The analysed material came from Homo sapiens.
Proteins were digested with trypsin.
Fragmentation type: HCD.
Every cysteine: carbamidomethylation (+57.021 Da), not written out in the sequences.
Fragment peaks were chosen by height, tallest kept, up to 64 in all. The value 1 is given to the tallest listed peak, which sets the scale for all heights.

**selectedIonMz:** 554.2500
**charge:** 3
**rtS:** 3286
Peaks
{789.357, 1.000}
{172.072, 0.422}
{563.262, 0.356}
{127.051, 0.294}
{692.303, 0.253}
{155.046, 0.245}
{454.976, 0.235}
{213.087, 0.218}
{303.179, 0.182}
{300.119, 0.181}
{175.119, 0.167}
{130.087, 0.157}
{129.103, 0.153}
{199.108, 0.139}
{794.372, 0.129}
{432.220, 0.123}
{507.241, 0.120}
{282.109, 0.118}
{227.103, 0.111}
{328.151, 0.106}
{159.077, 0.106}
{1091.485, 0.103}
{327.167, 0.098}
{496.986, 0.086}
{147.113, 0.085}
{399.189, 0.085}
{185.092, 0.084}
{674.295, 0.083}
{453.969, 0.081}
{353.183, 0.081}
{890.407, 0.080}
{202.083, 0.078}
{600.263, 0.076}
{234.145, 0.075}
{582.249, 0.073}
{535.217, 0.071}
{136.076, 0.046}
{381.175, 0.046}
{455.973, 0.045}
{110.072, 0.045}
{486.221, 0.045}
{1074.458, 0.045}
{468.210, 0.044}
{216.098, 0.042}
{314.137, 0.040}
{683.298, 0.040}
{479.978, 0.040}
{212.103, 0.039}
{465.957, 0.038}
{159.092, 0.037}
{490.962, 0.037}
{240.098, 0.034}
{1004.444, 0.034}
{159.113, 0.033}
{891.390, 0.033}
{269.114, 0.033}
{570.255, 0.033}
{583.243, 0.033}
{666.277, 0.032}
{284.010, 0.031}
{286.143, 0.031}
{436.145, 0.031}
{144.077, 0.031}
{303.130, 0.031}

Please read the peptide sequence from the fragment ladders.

The precursor ion (m/z 554.2500, charge 3+) has a neutral mass of 1659.728 Da.

Reading the y ions from the C-terminus, with water plus a proton (19.018) as the start:
y1 175.119: +156.101 = R
y2 303.179: +128.060 = Q
y3 432.220: +129.041 = E
y4 563.262: +131.042 = M
y5 692.303: +129.041 = E
y6 789.357: +97.054 = P
y7 890.407: +101.050 = T
y8 1004.444: +114.037 = N
y9 1091.485: +87.041 = S
MH+ - last y ion: 569.25 = a gap that this step does not resolve

Here is the b series, read from the N-terminus and starting from a proton (1.007):
b2 172.072: +171.065 = a gap, perhaps G + N
b? 570.255: +398.183 = a gap that this step does not resolve

Reading, N- to C-terminus: <171.065><398.183>SNTPEMEQR (unresolved stretches are given as masses).

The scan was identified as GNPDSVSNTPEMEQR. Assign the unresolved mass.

Gap 171.065 -> GN (171.064)
Gap 398.183 -> PDSV (398.180)
The whole peptide comes to 1659.716 Da, against 1659.728 measured.

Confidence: 99%
Ions assigned:
mz,ion
144.077,a2
155.046,b2-17
172.072,b2
175.119,y1
185.092,int(PD-28)
199.108,int(TP)
202.083,int(SN)
212.103,int(NP)
213.087,int(PD)
216.098,int(NT)
227.103,int(PE)
282.109,int(PDS-18)
300.119,int(PDS)
303.130,int(SNT)
303.179,y2
328.151,int(TPE)
399.189,int(PDSV)
432.220,y3
486.221,int(PDSVS)
563.262,y4
570.255,b6
600.263,int(PDSVSN)
674.295,y5-18
692.303,y5
789.357,y6
890.407,y7
1004.444,y8
1074.458,y9-17
1091.485,y9